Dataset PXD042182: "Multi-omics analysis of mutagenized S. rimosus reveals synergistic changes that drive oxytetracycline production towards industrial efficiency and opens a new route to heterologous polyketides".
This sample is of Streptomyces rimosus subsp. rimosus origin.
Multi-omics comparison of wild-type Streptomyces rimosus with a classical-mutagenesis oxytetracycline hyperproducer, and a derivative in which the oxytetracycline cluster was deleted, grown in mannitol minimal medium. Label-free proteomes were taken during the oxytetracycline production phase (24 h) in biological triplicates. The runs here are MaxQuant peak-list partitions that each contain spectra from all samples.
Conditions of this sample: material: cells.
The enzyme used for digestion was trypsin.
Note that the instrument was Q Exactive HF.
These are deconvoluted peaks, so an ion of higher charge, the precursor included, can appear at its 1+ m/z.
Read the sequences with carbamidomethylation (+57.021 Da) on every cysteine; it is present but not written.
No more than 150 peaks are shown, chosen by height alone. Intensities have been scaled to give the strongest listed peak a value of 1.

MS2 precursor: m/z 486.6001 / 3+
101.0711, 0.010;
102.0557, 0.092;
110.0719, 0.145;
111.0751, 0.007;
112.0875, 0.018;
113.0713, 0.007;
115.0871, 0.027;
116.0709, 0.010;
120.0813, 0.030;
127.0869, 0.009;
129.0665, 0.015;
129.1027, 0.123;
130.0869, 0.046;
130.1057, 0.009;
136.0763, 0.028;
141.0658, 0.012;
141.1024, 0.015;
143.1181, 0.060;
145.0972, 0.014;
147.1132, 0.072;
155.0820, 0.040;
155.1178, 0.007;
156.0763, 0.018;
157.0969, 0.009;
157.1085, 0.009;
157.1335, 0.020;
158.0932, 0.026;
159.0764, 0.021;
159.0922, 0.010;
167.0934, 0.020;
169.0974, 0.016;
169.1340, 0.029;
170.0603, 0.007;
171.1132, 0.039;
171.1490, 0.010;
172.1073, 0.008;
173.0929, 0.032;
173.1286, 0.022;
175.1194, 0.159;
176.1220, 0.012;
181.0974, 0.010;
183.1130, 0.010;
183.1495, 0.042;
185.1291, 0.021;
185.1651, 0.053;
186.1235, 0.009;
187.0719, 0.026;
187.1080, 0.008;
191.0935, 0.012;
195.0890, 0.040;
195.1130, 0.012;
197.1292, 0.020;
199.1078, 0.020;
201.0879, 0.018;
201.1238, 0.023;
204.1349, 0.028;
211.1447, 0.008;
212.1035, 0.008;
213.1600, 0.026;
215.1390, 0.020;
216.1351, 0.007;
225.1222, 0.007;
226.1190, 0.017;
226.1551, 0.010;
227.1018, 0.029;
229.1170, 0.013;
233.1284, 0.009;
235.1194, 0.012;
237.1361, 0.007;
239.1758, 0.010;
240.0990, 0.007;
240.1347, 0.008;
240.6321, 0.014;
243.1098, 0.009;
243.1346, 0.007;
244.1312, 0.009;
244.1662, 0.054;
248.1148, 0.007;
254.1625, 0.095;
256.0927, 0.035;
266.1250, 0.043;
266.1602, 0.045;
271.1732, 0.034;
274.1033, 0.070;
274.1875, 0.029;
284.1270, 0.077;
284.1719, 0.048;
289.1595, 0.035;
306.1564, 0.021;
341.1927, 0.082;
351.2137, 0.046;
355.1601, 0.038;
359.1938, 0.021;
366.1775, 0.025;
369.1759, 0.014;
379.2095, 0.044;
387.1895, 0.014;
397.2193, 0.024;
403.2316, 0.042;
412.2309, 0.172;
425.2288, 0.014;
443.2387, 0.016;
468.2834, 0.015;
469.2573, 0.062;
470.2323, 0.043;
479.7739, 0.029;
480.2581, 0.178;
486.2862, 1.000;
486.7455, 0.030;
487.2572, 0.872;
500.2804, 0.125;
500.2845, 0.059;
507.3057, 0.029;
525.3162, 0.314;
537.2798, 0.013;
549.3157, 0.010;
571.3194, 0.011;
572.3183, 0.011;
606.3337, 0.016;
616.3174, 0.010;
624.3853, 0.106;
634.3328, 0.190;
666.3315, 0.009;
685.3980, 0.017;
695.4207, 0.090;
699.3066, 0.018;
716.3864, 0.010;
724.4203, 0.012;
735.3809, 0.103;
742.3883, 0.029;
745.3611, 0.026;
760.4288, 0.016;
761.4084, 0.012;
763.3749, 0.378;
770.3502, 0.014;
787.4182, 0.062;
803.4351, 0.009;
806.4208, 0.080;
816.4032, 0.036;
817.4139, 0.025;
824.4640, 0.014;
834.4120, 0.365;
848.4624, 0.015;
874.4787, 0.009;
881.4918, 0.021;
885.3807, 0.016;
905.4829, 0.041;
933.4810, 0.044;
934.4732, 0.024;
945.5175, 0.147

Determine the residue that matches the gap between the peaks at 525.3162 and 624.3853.
Measured gap 99.0691 versus residue mass 99.0684: a match to valine (V).

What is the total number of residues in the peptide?
Its length is 14 residues.

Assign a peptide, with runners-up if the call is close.
PRPEPGEAVLAGHK
Confidence: 99%

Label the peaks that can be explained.
101.0711 internal AG-CO
102.0557 E immonium
110.0719 H immonium
111.0751 H immonium M+1
112.0875 R-NH3 immonium
127.0869 internal PG-CO
129.0665 internal AG
129.1027 y1-H2O
130.0869 y1-NH3
130.1057 y1-H2O M+1
143.1181 internal AV-CO
147.1132 y1
155.0820 internal PG
157.1335 internal LA-CO
159.0764 internal GE-CO
167.0934 internal GH-CO
171.1132 internal AV
173.0929 internal EA-CO
185.1291 internal LA
185.1651 internal VL-CO
187.0719 internal GE
195.0890 internal GH
199.1078 internal PE-CO
201.0879 internal EA
213.1600 internal VL
227.1018 internal PE
237.1361 b2-NH3
240.6321 b4^2
254.1625 b2
266.1250 internal AGH
266.1602 y2-H2O
284.1270 internal EPG
284.1719 y2
289.1595 b5^2
341.1927 y3
351.2137 b3
355.1601 internal PGEA
379.2095 internal LAGH
412.2309 y4
480.2581 b4
525.3162 y5
606.3337 a6
616.3174 b6-H2O
624.3853 y6
634.3328 b6
695.4207 y7
735.3809 a7
745.3611 b7-H2O
763.3749 b7
806.4208 a8
816.4032 b8-H2O
817.4139 b8-H2O M+1
824.4640 y8
834.4120 b8
881.4918 y9
905.4829 a9
933.4810 b9

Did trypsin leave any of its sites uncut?
No missed cleavages.